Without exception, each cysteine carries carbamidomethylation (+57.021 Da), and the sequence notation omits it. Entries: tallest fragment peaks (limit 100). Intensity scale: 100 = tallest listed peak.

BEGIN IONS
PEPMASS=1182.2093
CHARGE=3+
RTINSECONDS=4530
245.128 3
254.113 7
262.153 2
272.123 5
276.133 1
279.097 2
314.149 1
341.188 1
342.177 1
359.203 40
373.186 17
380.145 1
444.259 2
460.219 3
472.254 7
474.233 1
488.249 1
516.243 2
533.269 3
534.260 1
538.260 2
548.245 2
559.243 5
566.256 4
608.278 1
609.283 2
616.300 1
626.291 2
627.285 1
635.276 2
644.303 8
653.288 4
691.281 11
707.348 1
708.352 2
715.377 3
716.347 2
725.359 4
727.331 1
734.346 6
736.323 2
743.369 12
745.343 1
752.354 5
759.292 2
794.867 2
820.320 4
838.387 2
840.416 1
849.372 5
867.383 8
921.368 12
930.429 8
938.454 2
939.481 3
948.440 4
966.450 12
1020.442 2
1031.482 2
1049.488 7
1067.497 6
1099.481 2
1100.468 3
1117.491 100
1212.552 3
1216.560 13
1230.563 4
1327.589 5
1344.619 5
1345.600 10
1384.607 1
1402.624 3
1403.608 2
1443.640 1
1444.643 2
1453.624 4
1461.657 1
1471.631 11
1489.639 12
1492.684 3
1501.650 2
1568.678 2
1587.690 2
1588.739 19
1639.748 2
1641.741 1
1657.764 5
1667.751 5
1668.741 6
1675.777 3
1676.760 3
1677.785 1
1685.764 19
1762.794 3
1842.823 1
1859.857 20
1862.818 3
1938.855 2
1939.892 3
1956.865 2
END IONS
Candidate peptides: {"EEGLHSVDVTYDGSPVPSSPFQVPVTEGCDPSR": 0.99}
Modified residues: only the fixed ones; Chemical formula: C152H230N40O56S; Theoretical neutral mass: 3543.6100 Da; Mass error: -1.1 ppm; Matched intensity: 86%; From protein: Filamin-A (FLNA, P21333); Precursor neutral mass: 3543.606 Da; Residues the ladder does not order: E1-H5, P15-V16, P20-F21, G28-C29, S32-R33
Peaks accounted for: {"245.128": "y(2)-NH3", "254.113": "internal PSS-H2O", "262.153": "y(2)", "272.123": "internal PSS", "276.133": "internal FQ", "279.097": "internal YD", "341.188": "y(3)-H2O", "342.177": "y(3)-NH3", "359.203": "y(3)", "373.186": "internal PFQ", "380.145": "internal TYD", "460.219": "internal SPFQ", "472.254": "internal PFQV", "474.233": "y(4)", "516.243": "internal PSSPF", "534.260": "b(10)^2", "538.260": "a(5)", "548.245": "b(5)-H2O", "559.243": "y(10)^2", "566.256": "b(5)", "635.276": "b(6)-H2O", "644.303": "internal PSSPFQ", "653.288": "b(6)", "691.281": "y(6)", "734.346": "b(7)-H2O", "736.323": "b(14)-H2O^2", "752.354": "b(7)", "794.867": "y(14)^2", "820.320": "y(7)", "838.387": "y(15)^2", "849.372": "b(8)-H2O", "867.383": "b(8)", "921.368": "y(8)", "930.429": "y(17)^2", "938.454": "a(9)", "948.440": "b(9)-H2O", "966.450": "b(9)", "1020.442": "y(9)", "1049.488": "b(10)-H2O", "1067.497": "b(10)", "1099.481": "y(10)-H2O", "1100.468": "y(10)-NH3", "1117.491": "y(10)", "1212.552": "b(11)-H2O", "1216.560": "y(11)", "1230.563": "b(11)", "1327.589": "b(12)-H2O", "1344.619": "y(12)", "1345.600": "b(12)", "1384.607": "b(13)-H2O", "1402.624": "b(13)", "1471.631": "b(14)-H2O", "1489.639": "b(14)", "1568.678": "b(15)-H2O", "1588.739": "y(14)", "1657.764": "y(15)-H2O", "1667.751": "b(16)-H2O", "1668.741": "b(16)-H2O 13C", "1675.777": "y(15)", "1676.760": "b(32)-H2O^2", "1685.764": "b(16)", "1762.794": "y(16)", "1842.823": "y(17)-NH3", "1859.857": "y(17)", "1938.855": "b(19)-H2O", "1956.865": "b(19)"}

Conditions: Sampled organism(s): Homo sapiens. Sample conditions: clinical group: rheumatoid arthritis; material: CD8+ T cells; treatment: tocilizumab; time: 4 months; method: LC-MS/MS Q Exactive. Ions fragmented via HCD.